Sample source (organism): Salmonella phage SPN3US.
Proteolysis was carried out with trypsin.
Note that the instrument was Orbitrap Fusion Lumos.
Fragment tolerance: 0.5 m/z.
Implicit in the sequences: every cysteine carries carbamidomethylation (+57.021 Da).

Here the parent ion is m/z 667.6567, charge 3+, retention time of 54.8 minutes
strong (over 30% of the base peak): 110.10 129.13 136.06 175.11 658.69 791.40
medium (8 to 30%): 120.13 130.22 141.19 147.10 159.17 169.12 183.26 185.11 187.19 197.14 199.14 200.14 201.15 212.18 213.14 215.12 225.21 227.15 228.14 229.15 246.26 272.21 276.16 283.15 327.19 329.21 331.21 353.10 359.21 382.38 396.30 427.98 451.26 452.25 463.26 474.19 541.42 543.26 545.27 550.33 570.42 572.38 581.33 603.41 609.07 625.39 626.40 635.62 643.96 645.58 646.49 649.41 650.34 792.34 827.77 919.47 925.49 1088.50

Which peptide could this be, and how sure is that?
APNM(ox)DSIISHQPLEYNR
Confidence in the match: 99%
Competing matches: none found

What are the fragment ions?
y1 (175.11); y3 (452.25); y4 (581.33); y6 (791.40); y6 2+ (396.30); y7 (919.47); y8 3+ (353.10); y9 2+ (572.38); b2 (169.12); b3 (283.15); b5 (545.27); a2 (141.19); imm(H) (110.10); imm(Y) (136.06); y6 isotope (792.34)